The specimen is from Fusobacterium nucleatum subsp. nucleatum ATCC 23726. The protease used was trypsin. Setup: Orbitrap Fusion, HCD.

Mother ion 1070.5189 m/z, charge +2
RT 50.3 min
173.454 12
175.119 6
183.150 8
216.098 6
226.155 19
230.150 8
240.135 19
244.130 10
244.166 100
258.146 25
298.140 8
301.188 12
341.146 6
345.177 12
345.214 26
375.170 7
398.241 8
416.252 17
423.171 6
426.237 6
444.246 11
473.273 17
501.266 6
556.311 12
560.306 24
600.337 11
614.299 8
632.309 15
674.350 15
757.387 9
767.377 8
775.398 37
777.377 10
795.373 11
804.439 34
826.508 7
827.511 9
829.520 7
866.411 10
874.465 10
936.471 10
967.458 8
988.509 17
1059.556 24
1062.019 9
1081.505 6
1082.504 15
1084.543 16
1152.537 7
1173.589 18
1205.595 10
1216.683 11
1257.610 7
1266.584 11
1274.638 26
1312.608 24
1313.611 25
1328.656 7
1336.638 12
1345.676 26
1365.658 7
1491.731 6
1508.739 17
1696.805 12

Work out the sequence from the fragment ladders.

Precursor at m/z 1070.5189 and 2+, hence neutral mass 2139.023 Da.

y series, read from the C-terminus, starting from water plus a proton (19.018):
y2 244.166: +225.148 = maybe K + P; order not shown
y3 345.214: +101.048 = T
y4 416.252: +71.038 = A
y5 473.273: +57.021 = G
y6 560.306: +87.033 = S
y7 674.350: +114.044 = N
y8 775.398: +101.048 = T
y9 874.465: +99.067 = V
y10 988.509: +114.044 = N
y11 1059.556: +71.047 = A
y12 1173.589: +114.033 = N
y13 1274.638: +101.049 = T
y14 1345.676: +71.038 = A
y15 1508.739: +163.063 = Y
y17 1696.805: +188.066 = maybe G + M, or S + T; order not shown
Last y -> MH+ (whole peptide): 443.23 = an unassigned stretch

b series, N-terminal end first, starting from the mass of a proton (1.007):
b2 258.146: +257.139 = maybe E + K, or R + T; order not shown
b3 345.177: +87.031 = S
b4 444.246: +99.069 = V
b5 501.266: +57.020 = G
b6 632.309: +131.043 = M
b7 795.373: +163.064 = Y
b8 866.411: +71.038 = A
b9 967.458: +101.047 = T
b10 1081.505: +114.047 = N
b11 1152.537: +71.032 = A
b12 1266.584: +114.047 = N
b13 1365.658: +99.074 = V

These singly charged ions give only part of the sequence: <257.139>SVGMYATNANVTNSGAT<225.148>.

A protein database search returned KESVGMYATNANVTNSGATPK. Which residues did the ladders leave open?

257.139 Da is KE, whose residues add up to 257.138.
225.148 Da is PK, whose residues add up to 225.148.
The whole peptide comes to 2139.027 Da, against 2139.023 measured.

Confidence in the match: secure
Matched peaks:
ion	m/z
internal TN	216.10
y2-H2O+	226.16
a2+	230.15
b2-H2O+	240.14
internal SVG	244.13
y2+	244.17
b2+	258.15
b3+	345.18
y3+	345.21
internal SVGM	375.17
y4-H2O+	398.24
y4+	416.25
internal GMYA	423.17
b4-H2O+	426.24
b4+	444.25
y5+	473.27
b5+	501.27
y6+	560.31
b6-H2O+	614.30
b6+	632.31
y7+	674.35
y8-H2O+	757.39
a7+	767.38
y8+	775.40
b7+	795.37
b8+	866.41
y9+	874.47
b9+	967.46
y10+	988.51
y11+	1059.56
parent-NH3++	1062.02
b10+	1081.51
b11+	1152.54
y12+	1173.59
y13-NH3+	1257.61
b12+	1266.58
y13+	1274.64
y14-NH3+	1328.66
y14+	1345.68
b13+	1365.66
y15+	1508.74
y17+	1696.81